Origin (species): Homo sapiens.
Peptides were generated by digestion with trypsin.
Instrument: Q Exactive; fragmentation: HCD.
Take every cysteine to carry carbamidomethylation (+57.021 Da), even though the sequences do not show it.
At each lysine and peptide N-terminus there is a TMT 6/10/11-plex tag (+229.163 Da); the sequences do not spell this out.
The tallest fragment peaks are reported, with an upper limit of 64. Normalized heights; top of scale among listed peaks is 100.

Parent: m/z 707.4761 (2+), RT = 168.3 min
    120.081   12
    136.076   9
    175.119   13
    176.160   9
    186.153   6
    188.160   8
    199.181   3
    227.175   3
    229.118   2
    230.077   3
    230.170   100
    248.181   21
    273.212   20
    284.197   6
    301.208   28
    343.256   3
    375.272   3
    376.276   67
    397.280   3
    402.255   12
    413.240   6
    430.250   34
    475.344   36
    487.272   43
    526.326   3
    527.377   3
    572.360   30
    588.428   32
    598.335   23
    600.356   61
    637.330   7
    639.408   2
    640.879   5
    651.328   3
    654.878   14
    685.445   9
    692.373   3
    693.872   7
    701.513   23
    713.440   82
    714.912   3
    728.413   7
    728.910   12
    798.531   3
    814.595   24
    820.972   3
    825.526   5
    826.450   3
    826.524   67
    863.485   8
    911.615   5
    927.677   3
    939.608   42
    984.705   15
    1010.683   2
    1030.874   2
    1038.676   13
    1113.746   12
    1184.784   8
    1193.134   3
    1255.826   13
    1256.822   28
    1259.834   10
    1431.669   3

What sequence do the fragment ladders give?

Precursor m/z 707.4761, charge 2+, neutral mass 1412.938 Da.

In the y series, reading runs from the C-terminus and begins at water plus a proton (19.018):
y1 376.276: +357.258 = K(+229.16)
y2 475.344: +99.068 = V
y3 588.428: +113.084 = L/I
y4 701.513: +113.085 = L/I
y5 814.595: +113.082 = L/I
y6 927.677: +113.082 = L/I
y7 984.705: +57.028 = G
y8 1113.746: +129.041 = E
Taking the last y ion from MH+ leaves 300.20 = A with the terminal +229.16

b ladder (N-terminus first), start = proton (1.007):
b1 301.208: +300.201 = A with the terminal +229.16
b2 430.250: +129.042 = E
b3 487.272: +57.022 = G
b4 600.356: +113.084 = L/I
b5 713.440: +113.084 = L/I
b6 826.524: +113.084 = L/I
b7 939.608: +113.084 = L/I
b8 1038.676: +99.068 = V
The gap from the last b ion to the whole peptide (MH+, less water) is 357.26, which corresponds to K(+229.16)

The spectrum is assigned to AEGILLLVK, calculated mass 1412.937 Da. Telling L from I takes more than these masses.

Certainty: 99%
Identified fragments:
376.28 y1 +K
475.34 y2 +V
588.43 y3 +L
701.51 y4 +L
814.60 y5 +L
927.68 y6 +I
984.71 y7 +G
1113.75 y8 +E
301.21 b1 +A
430.25 b2 +E
487.27 b3 +G
600.36 b4 +I
713.44 b5 +L
826.52 b6 +L
939.61 b7 +L
1038.68 b8 +V
273.21 a1
402.26 a2
572.36 a4
685.45 a5
798.53 a6
911.62 a7
1010.68 a8
199.18 internal IL-CO
227.18 internal IL
284.20 internal GIL
397.28 internal GILL
413.24 internal EGIL
230.17 cleaved tag